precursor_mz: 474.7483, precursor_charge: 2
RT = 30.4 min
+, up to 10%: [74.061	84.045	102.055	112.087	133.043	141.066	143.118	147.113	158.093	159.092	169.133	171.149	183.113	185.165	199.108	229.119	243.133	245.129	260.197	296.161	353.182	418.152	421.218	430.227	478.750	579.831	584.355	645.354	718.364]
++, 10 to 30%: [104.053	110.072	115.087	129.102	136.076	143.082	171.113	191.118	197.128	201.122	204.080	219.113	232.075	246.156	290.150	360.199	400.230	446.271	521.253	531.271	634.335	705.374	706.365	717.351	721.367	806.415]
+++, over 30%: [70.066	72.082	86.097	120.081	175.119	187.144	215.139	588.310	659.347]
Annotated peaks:
175.119 → y1 +R
246.156 → y2 +A
360.199 → y3 +N
588.310 → y5 +ID
659.347 → y6 +A
806.415 → y7 +F
143.082 → b2 +AA
290.150 → b3 +F
158.093 → y1-NH3
430.227 → y8-H2O^2
115.087 → a2
191.118 → internal AF-CO
201.122 → internal ID-CO
219.113 → internal AF
229.119 → internal ID
86.097 → imm(L/I)
112.087 → imm(R-NH3)
120.081 → imm(F)
Sequence: AAFAIDNAR (firm)
Modified residues: none; Precursor error: -0.5 ppm; Share of listed intensity explained: 47%; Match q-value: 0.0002; Protein's organism: Frankia alni; Measured neutral mass: 947.482 Da; Stretches of unproven order: I5-D6

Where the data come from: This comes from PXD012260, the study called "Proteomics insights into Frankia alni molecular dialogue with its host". Material from Frankia alni ACN14a was analysed. Sample conditions: strain: ACN14a. The peptides result from digestion with trypsin. The measurements were made on Q Exactive.